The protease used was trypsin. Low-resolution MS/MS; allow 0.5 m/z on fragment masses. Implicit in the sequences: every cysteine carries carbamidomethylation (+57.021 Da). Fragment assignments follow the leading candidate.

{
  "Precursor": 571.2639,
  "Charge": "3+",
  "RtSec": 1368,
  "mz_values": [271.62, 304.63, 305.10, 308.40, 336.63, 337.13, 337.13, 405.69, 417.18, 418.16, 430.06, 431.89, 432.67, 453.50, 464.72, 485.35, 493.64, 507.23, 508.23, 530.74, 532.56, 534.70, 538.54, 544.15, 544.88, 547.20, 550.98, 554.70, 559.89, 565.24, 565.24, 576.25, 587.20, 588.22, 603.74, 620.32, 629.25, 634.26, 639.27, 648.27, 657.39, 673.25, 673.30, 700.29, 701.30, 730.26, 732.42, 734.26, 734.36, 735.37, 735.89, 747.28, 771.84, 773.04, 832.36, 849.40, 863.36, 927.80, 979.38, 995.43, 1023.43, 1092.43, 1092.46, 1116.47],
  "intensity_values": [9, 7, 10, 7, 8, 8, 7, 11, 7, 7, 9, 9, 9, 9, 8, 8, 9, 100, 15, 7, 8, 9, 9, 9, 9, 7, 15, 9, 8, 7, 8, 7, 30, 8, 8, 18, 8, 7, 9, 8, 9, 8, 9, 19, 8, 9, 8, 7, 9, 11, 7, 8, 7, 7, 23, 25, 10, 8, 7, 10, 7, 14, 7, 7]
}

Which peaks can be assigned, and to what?
507.23: y(4), 508.23: y(4) iso1, 565.24: precursor-H2O+++, 587.20: b(6), 588.22: b(6) iso1, 620.32: y(5), 700.29: b(7), 701.30: b(7) iso1, 734.36: y(6), 832.36: y(7)-NH3, 849.40: y(7), 863.36: b(8), 995.43: y(8)-NH3, 1092.43: b(10)

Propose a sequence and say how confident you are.
1) STGHGM(ox)IYDNLSICK (confidence 98%)

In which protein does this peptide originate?
40S small subunit ribosomal protein eS24 (A0A7L5NWP1), residues 74 to 88.

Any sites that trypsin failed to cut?
The peptide contains none.